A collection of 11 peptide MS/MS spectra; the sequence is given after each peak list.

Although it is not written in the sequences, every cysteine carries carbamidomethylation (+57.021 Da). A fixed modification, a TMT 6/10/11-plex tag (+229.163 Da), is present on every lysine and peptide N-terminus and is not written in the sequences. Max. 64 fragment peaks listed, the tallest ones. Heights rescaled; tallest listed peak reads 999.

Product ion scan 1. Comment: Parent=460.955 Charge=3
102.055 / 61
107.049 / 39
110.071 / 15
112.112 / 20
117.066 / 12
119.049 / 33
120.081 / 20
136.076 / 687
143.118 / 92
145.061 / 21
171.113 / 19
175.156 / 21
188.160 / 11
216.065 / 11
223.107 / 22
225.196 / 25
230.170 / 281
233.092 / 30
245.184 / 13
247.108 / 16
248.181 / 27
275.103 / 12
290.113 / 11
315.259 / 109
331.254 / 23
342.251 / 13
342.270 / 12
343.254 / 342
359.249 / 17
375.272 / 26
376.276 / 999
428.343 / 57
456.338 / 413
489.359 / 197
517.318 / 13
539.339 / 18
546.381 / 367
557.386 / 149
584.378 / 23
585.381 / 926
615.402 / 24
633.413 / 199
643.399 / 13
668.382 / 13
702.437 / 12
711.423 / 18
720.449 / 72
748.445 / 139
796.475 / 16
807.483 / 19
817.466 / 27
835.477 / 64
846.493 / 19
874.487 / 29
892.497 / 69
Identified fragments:
imm(E) 102.055
int. SG-28 117.066
imm(Y) 136.076
int. GL-28 143.118
int. SG 145.061
int. GL 171.113
whole tag 230.170
y2^2 245.184
a1 315.259
b1 343.254
y1-17 359.249
y1 376.276
a2 428.343
b2 456.338
y2 489.359
y3 546.381
a3 557.386
b3 585.381
y4-18 615.402
y4 633.413
a4 720.449
b4 748.445
y5 796.475
a5 807.483
b5-18 817.466
b5 835.477
b6-18 874.487
b6 892.497
ID: LLEYSGLK
Confidence: high, 99%
Also possible: none in contention
Chemical formula: C59[13C]8H111N11[15N]2O17; Cleavages seen: 7 of 7; Measured neutral mass: 1379.843 Da

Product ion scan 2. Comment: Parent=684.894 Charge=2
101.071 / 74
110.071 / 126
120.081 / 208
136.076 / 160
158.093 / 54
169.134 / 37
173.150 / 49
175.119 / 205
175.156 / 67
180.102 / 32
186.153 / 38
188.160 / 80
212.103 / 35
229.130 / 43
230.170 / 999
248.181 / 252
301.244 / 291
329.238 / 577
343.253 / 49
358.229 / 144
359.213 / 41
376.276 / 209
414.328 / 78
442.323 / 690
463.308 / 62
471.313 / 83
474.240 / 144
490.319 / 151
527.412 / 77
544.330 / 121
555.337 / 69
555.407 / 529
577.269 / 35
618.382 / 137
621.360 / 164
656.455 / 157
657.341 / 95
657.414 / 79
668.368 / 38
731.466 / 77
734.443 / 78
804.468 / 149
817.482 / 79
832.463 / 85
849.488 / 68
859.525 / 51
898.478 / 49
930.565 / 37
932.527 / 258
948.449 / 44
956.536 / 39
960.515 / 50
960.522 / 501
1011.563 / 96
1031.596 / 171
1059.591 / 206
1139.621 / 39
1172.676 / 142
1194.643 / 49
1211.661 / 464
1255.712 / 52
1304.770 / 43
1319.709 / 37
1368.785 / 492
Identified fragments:
imm(Q) 101.071
imm(F) 120.081
imm(Y) 136.076
y1-17 158.093
y1 175.119
y2-17 229.130
whole tag 230.170
b1 358.229
b2 471.313
b3 618.382
b4 731.466
b5 859.525
y7 898.478
y8 1011.563
prec 1368.785
ID: QLFLQTYAR
Confidence: fairly high, 90%
Also possible: none in contention
Chemical formula: C61[13C]4H102N15[15N]O16; Cleavages seen: 6 of 8; Measured neutral mass: 1367.773 Da

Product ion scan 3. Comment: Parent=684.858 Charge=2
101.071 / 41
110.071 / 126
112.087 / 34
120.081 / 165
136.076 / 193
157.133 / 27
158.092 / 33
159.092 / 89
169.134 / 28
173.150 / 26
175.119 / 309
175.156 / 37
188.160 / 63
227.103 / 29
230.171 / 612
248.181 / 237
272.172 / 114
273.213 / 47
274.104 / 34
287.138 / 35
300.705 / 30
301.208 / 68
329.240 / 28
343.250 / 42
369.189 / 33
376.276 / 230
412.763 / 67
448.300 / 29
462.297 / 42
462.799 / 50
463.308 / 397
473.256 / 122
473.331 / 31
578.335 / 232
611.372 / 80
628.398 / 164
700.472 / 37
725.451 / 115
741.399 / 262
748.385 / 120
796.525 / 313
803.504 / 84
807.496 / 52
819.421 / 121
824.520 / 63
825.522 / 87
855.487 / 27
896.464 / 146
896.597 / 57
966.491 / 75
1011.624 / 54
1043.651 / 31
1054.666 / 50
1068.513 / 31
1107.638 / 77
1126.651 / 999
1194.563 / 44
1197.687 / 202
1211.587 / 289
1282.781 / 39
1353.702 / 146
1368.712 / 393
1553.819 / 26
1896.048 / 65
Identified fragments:
imm(R-17) 112.087
imm(F) 120.081
y1-17 158.092
y1 175.119
whole tag 230.171
a1 273.213
y2-17 287.138
b1 301.208
b3 473.256
b6 748.385
b7 819.421
y8 896.464
b8 966.491
y10 1068.513
prec 1368.712
ID: AGDFGAAFVER
Confidence: high, 99%
Also possible: none in contention
Chemical formula: C59[13C]4H94N15[15N]O18; Cleavages seen: 6 of 10; Measured neutral mass: 1367.701 Da

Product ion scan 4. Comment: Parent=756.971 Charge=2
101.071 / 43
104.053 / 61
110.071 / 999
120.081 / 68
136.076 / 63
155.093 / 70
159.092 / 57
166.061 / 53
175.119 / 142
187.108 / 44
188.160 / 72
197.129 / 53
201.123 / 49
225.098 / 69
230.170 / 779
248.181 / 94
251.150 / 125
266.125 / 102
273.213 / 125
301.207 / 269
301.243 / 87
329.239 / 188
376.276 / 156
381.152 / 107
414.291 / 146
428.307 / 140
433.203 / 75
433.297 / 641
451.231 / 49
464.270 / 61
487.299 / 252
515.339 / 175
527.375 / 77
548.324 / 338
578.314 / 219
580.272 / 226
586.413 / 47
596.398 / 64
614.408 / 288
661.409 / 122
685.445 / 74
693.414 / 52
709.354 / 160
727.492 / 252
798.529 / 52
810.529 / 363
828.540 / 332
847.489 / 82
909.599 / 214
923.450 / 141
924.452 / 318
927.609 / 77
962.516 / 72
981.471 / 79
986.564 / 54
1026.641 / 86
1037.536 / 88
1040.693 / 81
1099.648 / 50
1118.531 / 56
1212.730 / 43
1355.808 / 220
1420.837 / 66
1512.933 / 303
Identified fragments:
imm(Q) 101.071
y1 175.119
whole tag 230.170
a1 273.213
b1 301.207
b2 414.291
y4 487.299
b3 527.375
b5 685.445
b6 798.529
y9 986.564
b8 1026.641
y10 1099.648
y11 1212.730
prec 1512.933
ID: ALLTGLLDLQAR
Confidence: fairly high, 90%
Also possible: none in contention
Chemical formula: C65[13C]4H122N17[15N]O19; Cleavages seen: 7 of 11; Measured neutral mass: 1511.927 Da

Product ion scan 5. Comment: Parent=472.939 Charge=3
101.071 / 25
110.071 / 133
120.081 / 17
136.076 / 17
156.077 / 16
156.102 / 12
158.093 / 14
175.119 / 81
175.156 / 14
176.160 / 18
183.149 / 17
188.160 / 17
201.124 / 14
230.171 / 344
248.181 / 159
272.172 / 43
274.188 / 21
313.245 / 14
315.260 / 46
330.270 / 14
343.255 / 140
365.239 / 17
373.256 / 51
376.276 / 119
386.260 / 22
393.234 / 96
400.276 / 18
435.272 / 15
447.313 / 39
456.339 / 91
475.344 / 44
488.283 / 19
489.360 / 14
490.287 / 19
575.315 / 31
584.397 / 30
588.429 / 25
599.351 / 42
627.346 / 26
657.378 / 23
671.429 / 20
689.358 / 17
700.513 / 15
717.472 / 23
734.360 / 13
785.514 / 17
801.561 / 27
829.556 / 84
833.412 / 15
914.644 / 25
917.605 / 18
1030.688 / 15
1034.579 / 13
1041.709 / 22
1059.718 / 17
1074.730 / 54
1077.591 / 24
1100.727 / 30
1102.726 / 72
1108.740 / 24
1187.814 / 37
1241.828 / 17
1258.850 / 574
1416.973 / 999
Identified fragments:
imm(Q) 101.071
y1-17 158.093
y1 175.119
whole tag 230.171
y2 274.188
a1 315.260
b1 343.255
y3 373.256
b2 456.339
y4 488.283
y5 575.315
b3 584.397
b4 671.429
y6 689.358
y8 833.412
ID: LLQSGNSDVVR
Confidence: fairly high, 90%
Also possible: none in contention
Chemical formula: C57[13C]4H106N17[15N]O20; Cleavages seen: 10 of 10; Measured neutral mass: 1415.795 Da

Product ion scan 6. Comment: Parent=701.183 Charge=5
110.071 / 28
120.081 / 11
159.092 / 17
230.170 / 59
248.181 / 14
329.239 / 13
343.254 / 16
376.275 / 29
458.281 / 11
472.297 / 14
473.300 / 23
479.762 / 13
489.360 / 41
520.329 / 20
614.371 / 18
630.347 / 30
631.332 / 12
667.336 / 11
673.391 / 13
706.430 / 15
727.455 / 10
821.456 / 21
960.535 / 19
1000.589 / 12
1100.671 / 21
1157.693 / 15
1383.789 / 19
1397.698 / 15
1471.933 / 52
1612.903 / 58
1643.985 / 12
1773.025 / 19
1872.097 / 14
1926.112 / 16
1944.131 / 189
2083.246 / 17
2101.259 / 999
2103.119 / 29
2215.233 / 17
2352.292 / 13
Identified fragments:
imm(H) 110.071
imm(F) 120.081
whole tag 230.170
y1 376.275
b4 614.371
b5 727.455
y12 2215.233
y13 2352.292
ID: EAIAIFM[Oxidation]EHSFKDENQEFQKK
Confidence: fairly high, 90%
Also possible: none in contention
Chemical formula: C147[13C]16H253N33[15N]4O45S; Cleavages seen: 5 of 20; Measured neutral mass: 3500.879 Da

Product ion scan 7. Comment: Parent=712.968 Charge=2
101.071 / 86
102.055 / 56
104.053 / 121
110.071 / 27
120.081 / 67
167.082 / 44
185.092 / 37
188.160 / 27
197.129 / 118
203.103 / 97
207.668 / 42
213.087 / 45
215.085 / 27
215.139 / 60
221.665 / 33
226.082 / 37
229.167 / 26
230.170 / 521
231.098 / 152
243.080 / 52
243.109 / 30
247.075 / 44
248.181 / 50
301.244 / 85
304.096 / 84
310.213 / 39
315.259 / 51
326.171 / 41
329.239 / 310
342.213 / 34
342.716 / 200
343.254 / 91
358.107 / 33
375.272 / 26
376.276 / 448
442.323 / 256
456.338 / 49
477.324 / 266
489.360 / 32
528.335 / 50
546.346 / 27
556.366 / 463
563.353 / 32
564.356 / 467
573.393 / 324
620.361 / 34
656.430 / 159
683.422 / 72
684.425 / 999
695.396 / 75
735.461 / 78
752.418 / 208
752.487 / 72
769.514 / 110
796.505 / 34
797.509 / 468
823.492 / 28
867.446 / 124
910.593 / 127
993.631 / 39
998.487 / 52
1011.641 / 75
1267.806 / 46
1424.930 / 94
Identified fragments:
imm(F) 120.081
whole tag 230.170
a1 315.259
b1 343.254
y1 376.276
b2 456.338
y2 489.360
b5 823.492
prec 1424.930
ID: LLYGFLIK
Confidence: fairly high, 85%
Also possible: LVYAIFLK, very low, 5%
More than one sequence is compatible with the scan.
Chemical formula: C66[13C]8H119N11[15N]2O14; Cleavages seen: 5 of 7; Measured neutral mass: 1423.921 Da

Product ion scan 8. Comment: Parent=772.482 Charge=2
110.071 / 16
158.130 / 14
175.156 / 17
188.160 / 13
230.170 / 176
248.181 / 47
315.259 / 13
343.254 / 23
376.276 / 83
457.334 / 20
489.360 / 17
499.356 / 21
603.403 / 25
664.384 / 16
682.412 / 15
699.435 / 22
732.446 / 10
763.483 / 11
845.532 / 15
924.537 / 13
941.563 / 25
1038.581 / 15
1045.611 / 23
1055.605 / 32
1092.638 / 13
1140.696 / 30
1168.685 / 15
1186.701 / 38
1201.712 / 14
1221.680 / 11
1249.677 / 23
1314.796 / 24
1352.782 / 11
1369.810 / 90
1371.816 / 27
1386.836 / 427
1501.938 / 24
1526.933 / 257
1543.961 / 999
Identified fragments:
whole tag 230.170
a1 315.259
b1 343.254
y1 376.276
y2 489.360
b2 499.356
y3 603.403
b4-17 682.412
b4 699.435
y4 732.446
prec-18^2 763.483
y5 845.532
b6-17 924.537
b6 941.563
b7-17 1038.581
y7 1045.611
b7 1055.605
a8 1140.696
b8 1168.685
y8 1201.712
prec 1543.961
ID: LRAEIENIK
Confidence: fairly high, 90%
Also possible: none in contention
Chemical formula: C63[13C]8H124N16[15N]2O19; Cleavages seen: 7 of 8; Measured neutral mass: 1542.949 Da

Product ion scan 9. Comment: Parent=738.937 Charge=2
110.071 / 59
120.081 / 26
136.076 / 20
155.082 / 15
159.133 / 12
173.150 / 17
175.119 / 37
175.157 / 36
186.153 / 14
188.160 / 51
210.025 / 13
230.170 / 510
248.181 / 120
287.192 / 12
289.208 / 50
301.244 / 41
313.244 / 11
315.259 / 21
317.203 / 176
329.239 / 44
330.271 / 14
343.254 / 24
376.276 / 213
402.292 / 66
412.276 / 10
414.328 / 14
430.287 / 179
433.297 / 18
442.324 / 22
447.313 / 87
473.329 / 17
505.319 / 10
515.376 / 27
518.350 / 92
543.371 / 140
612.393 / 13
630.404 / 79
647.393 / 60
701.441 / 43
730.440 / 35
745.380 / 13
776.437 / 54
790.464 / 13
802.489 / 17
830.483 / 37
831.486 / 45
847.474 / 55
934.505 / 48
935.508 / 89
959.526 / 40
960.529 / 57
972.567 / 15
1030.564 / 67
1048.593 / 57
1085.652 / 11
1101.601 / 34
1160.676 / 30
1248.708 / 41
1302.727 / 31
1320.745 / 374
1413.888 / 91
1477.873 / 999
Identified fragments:
whole tag 230.170
a1 289.208
b1 317.203
y1 376.276
a2 402.292
b2-18 412.276
b2 430.287
y2 447.313
a3 515.376
y3 518.350
b3 543.371
b4-18 612.393
b4 630.404
y4 647.393
b5 701.441
y5 776.437
a6 802.489
b6 830.483
y6 847.474
y7 934.505
b7 959.526
b8 1030.564
b9 1101.601
y9 1160.676
ID: SLLSAEEAAK
Confidence: high, 99%
Also possible: none in contention
Chemical formula: C59[13C]8H115N13[15N]2O21; Cleavages seen: 9 of 9; Measured neutral mass: 1475.859 Da

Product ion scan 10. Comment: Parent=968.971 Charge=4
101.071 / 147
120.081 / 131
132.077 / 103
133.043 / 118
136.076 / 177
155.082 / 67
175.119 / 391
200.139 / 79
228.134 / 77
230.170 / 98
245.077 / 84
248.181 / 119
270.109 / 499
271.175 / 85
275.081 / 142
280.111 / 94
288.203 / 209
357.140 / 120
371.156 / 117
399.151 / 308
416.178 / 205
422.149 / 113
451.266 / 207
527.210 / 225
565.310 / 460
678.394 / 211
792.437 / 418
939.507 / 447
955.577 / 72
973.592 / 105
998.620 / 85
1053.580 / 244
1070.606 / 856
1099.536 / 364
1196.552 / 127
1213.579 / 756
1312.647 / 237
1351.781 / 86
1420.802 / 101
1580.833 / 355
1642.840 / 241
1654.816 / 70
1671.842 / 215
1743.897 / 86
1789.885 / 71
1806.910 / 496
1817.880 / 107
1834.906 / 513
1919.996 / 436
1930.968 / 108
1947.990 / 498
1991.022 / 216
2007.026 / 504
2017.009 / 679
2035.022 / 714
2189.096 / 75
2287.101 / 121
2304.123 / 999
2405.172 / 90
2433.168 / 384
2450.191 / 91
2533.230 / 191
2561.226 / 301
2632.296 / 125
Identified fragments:
imm(Q) 101.071
imm(F) 120.081
imm(C(cam)) 133.043
imm(Y) 136.076
int. PG 155.082
y1 175.119
int. NI-28 200.139
int. NI 228.134
whole tag 230.170
int. DE 245.077
int. PGD 270.109
y2-17 271.175
int. NC 275.081
y2 288.203
int. SPGD 357.140
int. PGDE 399.151
int. NCF 422.149
y3 451.266
int. PGDEQ 527.210
y4 565.310
y5 678.394
y6 792.437
y7 939.507
b5 955.577
b6-17 1053.580
b6 1070.606
y8 1099.536
y9-17 1196.552
y9 1213.579
y10 1312.647
b9 1351.781
b11 1671.842
a12 1806.910
b12-17 1817.880
b12 1834.906
a13 1919.996
b13-17 1930.968
b13 1947.990
a14 2007.026
b14-18 2017.009
b14 2035.022
b16 2189.096
b17-17 2287.101
b17 2304.123
a18 2405.172
b18 2433.168
a19 2533.230
b19 2561.226
ID: RNIWRDPALCCYLSPGDEQVNCFNINYLR
Confidence: high, 99%
Also possible: none in contention
Chemical formula: C166[13C]4H259N48[15N]O49S3; Cleavages seen: 20 of 28; Measured neutral mass: 3871.855 Da

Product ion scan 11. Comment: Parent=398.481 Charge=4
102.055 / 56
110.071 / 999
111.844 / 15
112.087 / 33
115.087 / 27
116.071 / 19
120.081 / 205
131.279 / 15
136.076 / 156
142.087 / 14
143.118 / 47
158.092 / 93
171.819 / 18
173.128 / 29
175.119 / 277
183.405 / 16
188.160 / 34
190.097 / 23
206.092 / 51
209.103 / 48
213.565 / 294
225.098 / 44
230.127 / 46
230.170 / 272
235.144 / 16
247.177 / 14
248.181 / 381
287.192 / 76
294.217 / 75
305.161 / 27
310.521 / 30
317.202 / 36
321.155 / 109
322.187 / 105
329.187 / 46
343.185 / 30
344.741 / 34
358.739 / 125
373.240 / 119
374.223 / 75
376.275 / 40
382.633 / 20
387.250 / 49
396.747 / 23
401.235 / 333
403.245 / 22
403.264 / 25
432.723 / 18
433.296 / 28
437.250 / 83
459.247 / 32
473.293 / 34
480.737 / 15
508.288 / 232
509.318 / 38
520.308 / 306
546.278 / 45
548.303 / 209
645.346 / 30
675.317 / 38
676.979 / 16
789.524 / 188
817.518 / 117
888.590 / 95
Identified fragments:
imm(E) 102.055
imm(H) 110.071
imm(R-17) 112.087
imm(F) 120.081
y1-17 158.092
y1 175.119
y3^2 230.127
whole tag 230.170
b1^2 294.217
y2-17 305.161
y2 322.187
b2^2 358.739
y3 459.247
y4 546.278
y5 675.317
a3 789.524
b3 817.518
ID: KETVESHFR
Confidence: high, 99%
Also possible: none in contention
Chemical formula: C65[13C]8H117N17[15N]2O20; Cleavages seen: 8 of 8; Measured neutral mass: 1589.895 Da

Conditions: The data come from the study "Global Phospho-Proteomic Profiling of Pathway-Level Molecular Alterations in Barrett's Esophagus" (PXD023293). In terms of species, the sample is from Homo sapiens. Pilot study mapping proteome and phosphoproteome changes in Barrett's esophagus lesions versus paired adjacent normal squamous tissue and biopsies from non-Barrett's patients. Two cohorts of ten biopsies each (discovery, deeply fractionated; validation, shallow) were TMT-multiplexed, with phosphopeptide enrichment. Protease used: trypsin. For these measurements the instrument was Q Exactive HF-X. Note that fragments of known charge are reported as if singly charged.